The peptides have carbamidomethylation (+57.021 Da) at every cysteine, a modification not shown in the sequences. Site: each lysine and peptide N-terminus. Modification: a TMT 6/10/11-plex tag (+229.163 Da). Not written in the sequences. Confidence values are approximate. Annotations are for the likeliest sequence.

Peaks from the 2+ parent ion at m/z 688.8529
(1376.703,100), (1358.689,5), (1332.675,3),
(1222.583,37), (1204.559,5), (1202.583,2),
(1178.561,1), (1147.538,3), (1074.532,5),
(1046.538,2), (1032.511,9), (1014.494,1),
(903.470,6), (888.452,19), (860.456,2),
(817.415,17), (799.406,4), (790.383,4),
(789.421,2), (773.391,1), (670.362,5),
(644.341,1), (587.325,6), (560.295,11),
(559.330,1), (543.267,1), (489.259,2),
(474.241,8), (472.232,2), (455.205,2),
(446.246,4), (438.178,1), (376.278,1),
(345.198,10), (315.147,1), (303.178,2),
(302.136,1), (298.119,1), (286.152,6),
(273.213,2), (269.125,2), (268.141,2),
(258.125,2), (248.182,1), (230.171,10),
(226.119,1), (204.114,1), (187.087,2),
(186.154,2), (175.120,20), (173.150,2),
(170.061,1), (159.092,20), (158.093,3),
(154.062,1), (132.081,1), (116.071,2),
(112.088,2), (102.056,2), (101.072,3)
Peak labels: 175.12 y1, 303.18 y2, 489.26 y3, 560.30 y4, 790.38 y6, 903.47 y7, 1032.51 y8, 345.20 b1, 474.24 b2, 587.33 b3, 817.42 b5, 888.45 b6, 1074.53 b7, 1202.58 b8, 158.09 y1-NH3, 286.15 y2-NH3, 472.23 y3-NH3, 543.27 y4-NH3, 1014.49 y8-H2O, 670.36 b4-H2O, 799.41 b5-H2O, 446.25 a2, 559.33 a3, 789.42 a5, 860.46 a6, 1046.54 a7, 1376.70 precursor, 258.13 internal AW, 302.14 internal TEA, 315.15 internal WQ, 101.07 imm(Q), 102.06 imm(E), 112.09 imm(R-NH3), 159.09 imm(W), 230.17 cleaved tag
Proposed peptides:
- DELTEAWQR (very high)
Chemical formula: C57[13C]4H94N15[15N]O20
Calculated monoisotopic mass: 1375.6935 Da
Intensity explained: 78%
Backbone bonds with an ion: 7 of 8
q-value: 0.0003
Residues whose order the peaks leave open: T4-E5

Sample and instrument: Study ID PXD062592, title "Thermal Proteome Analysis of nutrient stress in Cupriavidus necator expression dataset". Source organism: Cupriavidus necator H16. The sample: strain: H16; material: cells. The proteins were cleaved with trypsin. Instrument | Q Exactive. Charge deconvolution was applied to those fragments whose charge was readable.